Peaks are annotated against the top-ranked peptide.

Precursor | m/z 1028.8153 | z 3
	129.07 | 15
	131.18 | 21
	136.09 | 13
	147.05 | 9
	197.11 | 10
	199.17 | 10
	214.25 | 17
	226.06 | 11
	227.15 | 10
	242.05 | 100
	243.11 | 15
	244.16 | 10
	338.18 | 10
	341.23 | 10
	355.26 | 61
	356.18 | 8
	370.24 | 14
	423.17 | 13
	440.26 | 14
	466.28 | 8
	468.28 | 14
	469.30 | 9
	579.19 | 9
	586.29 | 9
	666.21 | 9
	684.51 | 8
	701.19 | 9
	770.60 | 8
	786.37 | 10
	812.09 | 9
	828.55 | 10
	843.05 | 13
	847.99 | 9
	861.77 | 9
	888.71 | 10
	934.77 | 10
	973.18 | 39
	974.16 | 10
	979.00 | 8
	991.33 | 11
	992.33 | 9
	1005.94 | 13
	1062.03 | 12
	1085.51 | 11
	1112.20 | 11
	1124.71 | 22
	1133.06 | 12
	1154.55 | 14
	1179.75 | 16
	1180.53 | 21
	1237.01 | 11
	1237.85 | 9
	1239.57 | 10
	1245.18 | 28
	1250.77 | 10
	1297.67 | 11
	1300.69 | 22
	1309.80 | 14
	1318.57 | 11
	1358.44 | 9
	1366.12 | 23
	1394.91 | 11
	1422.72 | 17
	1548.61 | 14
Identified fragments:
| m/z | ion |
|---|---|
| 147.05 | y1 |
| 423.17 | y3 |
| 586.29 | y4 |
| 828.55 | y6 |
| 991.33 | y7 |
| 1154.55 | y8 |
| 843.05 | y12²⁺ |
| 973.18 | y14²⁺ |
| 1124.71 | y17²⁺ |
| 1245.18 | y19²⁺ |
| 242.05 | b2 |
| 355.26 | b3 |
| 468.28 | b4 |
| 701.19 | b12²⁺ |
| 129.07 | y1-H2O |
| 338.18 | b3-NH3 |
| 214.25 | a2 |
| 440.26 | a4 |
| 136.09 | imm(Y) |
| 356.18 | b3+i |
| 992.33 | y7+i |
Peptide matches: {"IQLLQLQSTDPYHDDYYYQNYFEK": "almost certain"}
Mods: none; Cleavages seen: 13 of 23; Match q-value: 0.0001

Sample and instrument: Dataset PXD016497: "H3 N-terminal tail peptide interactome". Biological source: Xenopus laevis. The sample: material: egg extract; extract: biotinylated H3.3 N-terminal tail peptide pull-down, streptavidin beads. Cleavage enzyme: trypsin. Mass spectrometer: Orbitrap Fusion. Fragmentation method: HCD. Fragment masses are of low resolution, good to about 0.5 m/z.